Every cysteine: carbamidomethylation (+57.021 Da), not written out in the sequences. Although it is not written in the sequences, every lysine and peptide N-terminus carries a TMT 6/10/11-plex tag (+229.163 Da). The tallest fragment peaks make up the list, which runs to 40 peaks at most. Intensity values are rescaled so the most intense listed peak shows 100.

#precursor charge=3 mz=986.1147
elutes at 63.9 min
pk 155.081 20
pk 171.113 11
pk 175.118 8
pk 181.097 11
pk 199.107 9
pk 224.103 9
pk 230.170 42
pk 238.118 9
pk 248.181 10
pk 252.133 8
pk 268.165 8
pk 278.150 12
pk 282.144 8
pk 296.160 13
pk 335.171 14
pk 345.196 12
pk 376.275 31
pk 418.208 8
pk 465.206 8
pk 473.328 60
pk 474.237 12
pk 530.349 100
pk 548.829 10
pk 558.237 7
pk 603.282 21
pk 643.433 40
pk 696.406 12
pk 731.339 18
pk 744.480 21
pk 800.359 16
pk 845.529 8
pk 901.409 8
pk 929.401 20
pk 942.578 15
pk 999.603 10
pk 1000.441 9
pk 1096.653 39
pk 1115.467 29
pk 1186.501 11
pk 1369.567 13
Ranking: {"DEEQS[+79.9663]EADAGS[+79.9663]GPPTPGPTTLGPK": "80%", "DEEQS[+79.9663]EADAGSGPPT[+79.9663]PGPTTLGPK": "20%"}
The site of the modification is ambiguous.
From protein: Helicase SRCAP (SRCAP, Q6ZRS2) | Position in protein: 558-581 | Neutral mass: 2955.322 Da
Peaks accounted for, assuming the first: 376.275 is y1 +K | 473.328 is y2 +P | 530.349 is y3 +G | 643.433 is y4 +L | 744.480 is y5 +T | 845.529 is y6 +T | 942.578 is y7 +P | 999.603 is y8 +G | 1096.653 is y9 +P | 548.829 is y9(2+) | 696.406 is y12(2+) +PPT | 345.196 is b1 +D | 474.237 is b2 +E | 603.282 is b3 +E | 731.339 is b4 +Q | 800.359 is b5-98 | 929.401 is b6-98 | 1000.441 is b7-98 | 1115.467 is b8-98 | 1186.501 is b9-98 | 155.081 is int(GP) | 171.113 is int(LG) | 181.097 is int(PT-18) | 199.107 is int(PT) | 252.133 is int(GPP) | 268.165 is int(LGP) | 278.150 is int(PPT-18) | 296.160 is int(PPT) | 230.170 is intact tag

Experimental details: The sample comes from Homo sapiens. Experimental condition: strain: KKU-213; material: biliary tract cancer cells; extract: IMAC phosphopeptide enrichment. The sample was digested using trypsin. MS/MS acquired on Q Exactive.